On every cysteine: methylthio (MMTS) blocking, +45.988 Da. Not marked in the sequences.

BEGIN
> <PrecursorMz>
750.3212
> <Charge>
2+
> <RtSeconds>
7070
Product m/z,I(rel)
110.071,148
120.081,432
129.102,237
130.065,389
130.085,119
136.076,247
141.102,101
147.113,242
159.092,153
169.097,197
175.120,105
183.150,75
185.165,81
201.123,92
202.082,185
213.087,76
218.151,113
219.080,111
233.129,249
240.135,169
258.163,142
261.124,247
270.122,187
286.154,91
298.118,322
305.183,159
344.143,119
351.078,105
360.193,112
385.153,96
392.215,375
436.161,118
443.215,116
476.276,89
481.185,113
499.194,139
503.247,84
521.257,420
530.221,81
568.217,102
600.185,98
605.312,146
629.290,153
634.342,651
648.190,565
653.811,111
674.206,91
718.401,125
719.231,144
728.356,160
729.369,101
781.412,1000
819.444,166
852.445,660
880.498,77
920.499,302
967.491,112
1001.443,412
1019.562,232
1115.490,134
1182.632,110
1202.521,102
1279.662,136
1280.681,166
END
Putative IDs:
1. (-17.03)-QWSNCAFLESSAK - firm
Modifications: cyclisation to pyroglutamate on the N-terminus
Chemical formula: C65H94N16O21S2
Calculated monoisotopic mass: 1498.6221 Da
Precursor mass error: +3.8 ppm
Share of listed intensity explained: 57%
Protein: Ras-related protein Rap-1b (Rap1b, Q62636)
Precursor neutral mass: 1498.628 Da
Order not shown by the fragments: Q1-W2
Peak assignments: y7 at 781.412, y8 at 852.445, y6 at 634.342, b5 at 648.190, F immonium at 120.081, y5 at 521.257, y9 at 1001.443, y4 at 392.215, b2 at 298.118, y1 at 147.113, y1-H2O at 129.102, a2 at 270.122, internal SN at 202.082, y3 at 305.183, W immonium at 159.092, b6 at 719.231, b4 at 499.194, y10 at 1115.490, y1-NH3 at 130.085, y2 at 218.151, b4-H2O at 481.185, internal SNC at 351.078, y11 at 1202.521, b3 at 385.153, y2-NH3 at 201.123, y5-H2O at 503.247

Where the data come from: Species of origin: Rattus norvegicus. Experimental condition: strain: BXH6 recombinant inbred; material: liver; genotype: Tuft1 nonsense mutant. Digestion: trypsin. The instrument was Orbitrap Exploris 480, and the fragmentation method was HCD.